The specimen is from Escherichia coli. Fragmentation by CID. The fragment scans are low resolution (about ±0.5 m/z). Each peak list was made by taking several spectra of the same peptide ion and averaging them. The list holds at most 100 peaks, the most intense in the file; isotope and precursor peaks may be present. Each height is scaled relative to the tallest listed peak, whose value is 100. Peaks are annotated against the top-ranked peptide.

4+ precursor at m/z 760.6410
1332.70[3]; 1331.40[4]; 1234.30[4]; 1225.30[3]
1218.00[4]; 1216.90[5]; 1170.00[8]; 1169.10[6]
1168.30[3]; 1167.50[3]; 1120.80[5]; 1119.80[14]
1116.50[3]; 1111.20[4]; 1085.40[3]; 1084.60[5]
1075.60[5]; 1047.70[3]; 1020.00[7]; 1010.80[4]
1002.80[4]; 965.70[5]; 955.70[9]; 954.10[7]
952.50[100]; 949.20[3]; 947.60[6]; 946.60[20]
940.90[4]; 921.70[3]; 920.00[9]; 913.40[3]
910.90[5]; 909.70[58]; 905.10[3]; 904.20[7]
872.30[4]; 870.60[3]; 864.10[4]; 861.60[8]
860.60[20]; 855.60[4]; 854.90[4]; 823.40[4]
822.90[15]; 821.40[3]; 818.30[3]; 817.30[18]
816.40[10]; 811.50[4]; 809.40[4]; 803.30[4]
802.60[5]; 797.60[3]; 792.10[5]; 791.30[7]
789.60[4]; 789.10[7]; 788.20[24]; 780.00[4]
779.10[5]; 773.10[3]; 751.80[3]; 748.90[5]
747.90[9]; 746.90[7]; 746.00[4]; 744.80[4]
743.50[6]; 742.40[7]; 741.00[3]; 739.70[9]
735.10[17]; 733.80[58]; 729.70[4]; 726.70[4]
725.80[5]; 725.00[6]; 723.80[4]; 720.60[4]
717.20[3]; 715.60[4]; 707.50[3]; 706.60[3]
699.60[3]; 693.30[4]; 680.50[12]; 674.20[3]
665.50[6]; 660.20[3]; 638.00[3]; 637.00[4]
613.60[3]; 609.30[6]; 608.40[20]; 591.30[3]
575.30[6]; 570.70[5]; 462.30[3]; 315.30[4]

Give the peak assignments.
608.40 y5 | 821.40 y7 +NV | 1047.70 y9 +LL | 733.80 y12^2 +FRD | 680.50 y17^3 | 1119.80 y19^2 +AE | 822.90 y21^3 +QV | 860.60 y22^3 +I | 952.50 y24^3 +EF | 315.30 b3 +GKE | 462.30 b4 +F | 575.30 b5 +I | 788.20 b14^2 | 609.30 y5 isotope

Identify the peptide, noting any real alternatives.
GKEFIQVAEEAEKDFRDLLNVPSNYK 0.99

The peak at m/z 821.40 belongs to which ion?
What appears at m/z 821.40 is y7, namely the last 7 residues (NVPSNYK), charge 1+.

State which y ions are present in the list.
y5, y7, y9, y12, y17, y19, y21, y22 and y24.

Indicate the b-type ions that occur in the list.
b3, b4, b5 and b14.

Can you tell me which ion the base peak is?
m/z 952.50 corresponds to y24^3, i.e. the last 24 residues (EFIQVAEEAEKDFRDLLNVPSNYK), charge 3+.